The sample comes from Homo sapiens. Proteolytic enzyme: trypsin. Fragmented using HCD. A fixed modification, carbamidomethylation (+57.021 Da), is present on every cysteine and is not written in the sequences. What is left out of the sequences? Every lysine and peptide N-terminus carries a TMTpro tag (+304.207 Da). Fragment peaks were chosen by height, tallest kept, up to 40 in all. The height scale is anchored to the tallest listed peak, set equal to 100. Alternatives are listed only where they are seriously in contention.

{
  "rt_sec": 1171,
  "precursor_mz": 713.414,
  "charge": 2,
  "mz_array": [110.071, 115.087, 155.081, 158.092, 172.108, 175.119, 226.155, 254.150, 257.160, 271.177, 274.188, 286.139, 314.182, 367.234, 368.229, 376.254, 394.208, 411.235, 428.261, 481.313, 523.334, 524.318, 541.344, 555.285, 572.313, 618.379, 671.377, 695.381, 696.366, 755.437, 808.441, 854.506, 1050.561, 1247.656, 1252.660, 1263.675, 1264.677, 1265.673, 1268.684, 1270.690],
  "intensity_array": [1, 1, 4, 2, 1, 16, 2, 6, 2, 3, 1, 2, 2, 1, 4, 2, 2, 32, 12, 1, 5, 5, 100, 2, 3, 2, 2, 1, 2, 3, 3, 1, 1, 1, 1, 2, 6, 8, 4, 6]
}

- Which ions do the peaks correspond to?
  {"175.119": "y(1)", "274.188": "y(2)", "572.313": "y(5)", "671.377": "y(6)", "808.441": "y(7)", "1050.561": "y(9)", "376.254": "b(1)", "618.379": "b(3)", "755.437": "b(4)", "854.506": "b(5)", "158.092": "y(1)-NH3", "257.160": "y(2)-NH3", "555.285": "y(5)-NH3", "110.071": "H immonium"}

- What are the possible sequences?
  ALEHVPNSVR
Estimated probability: 99%

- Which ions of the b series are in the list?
  b1, b3, b4 and b5.

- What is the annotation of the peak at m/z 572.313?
  The signal at m/z 572.313 corresponds to y(5), namely the last 5 residues (PNSVR), charge 1+.

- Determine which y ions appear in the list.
  y1, y2, y5, y6, y7 and y9.

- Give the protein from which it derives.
  Pre-mRNA-processing factor 6 (PRPF6, O94906), residues 396 to 405.